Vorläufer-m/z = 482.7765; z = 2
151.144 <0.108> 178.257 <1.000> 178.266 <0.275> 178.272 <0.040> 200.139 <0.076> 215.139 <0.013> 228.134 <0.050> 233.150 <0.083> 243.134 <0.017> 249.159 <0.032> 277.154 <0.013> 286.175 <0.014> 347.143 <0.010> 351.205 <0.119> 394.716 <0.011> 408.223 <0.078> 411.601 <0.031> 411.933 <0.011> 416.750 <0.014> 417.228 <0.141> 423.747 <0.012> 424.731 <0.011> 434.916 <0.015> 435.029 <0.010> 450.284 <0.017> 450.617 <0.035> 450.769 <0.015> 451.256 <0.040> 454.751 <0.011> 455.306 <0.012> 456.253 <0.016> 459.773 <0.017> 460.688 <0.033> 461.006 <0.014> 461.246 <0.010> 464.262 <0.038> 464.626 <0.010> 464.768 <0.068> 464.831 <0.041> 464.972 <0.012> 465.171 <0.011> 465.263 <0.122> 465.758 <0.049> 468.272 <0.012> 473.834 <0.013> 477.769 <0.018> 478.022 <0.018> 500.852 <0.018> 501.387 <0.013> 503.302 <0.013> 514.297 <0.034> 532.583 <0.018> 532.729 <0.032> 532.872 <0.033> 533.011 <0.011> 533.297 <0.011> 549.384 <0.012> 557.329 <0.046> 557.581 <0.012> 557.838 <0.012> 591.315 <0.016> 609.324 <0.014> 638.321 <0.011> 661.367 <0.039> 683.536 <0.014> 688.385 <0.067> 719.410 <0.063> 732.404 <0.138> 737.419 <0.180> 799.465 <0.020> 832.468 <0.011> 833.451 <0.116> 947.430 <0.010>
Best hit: NLKGTFATL, probability 99%
Modified residues: none
Mass error: -0.5 ppm
Intensity explained: 29%
Backbone bonds with an ion: 6 of 8
Source protein: Hemoglobin subunit beta (HBB, P68871)
Position in protein: 81-89
Observed mass: 963.538 Da
Stretches of unproven order: N1-L2, G4-T5
Annotated peaks: 737.419 y_7; 417.228 b_8^2; 732.404 b_7; 833.451 b_8; 233.150 y_2; 408.223 b_8-H2O^2; 200.139 a_2; 719.410 y_7-H2O; 228.134 b_2; 451.256 y_4; 661.367 b_6; 514.297 b_5; 591.315 y_6-H2O; 416.750 y_8-H2O^2; 286.175 y_3-H2O; 609.324 y_6; 215.139 y_2-H2O

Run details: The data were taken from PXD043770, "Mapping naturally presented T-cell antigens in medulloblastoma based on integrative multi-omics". The sample was taken from Homo sapiens. Conditions of this sample: material: brain tumor tissue; clinical group: medulloblastoma; extract: HLA class I immunoprecipitation (W6/32). The spectra come from peptides that were not subjected to protease digestion. How were the spectra acquired? On Orbitrap Fusion Lumos, using CID.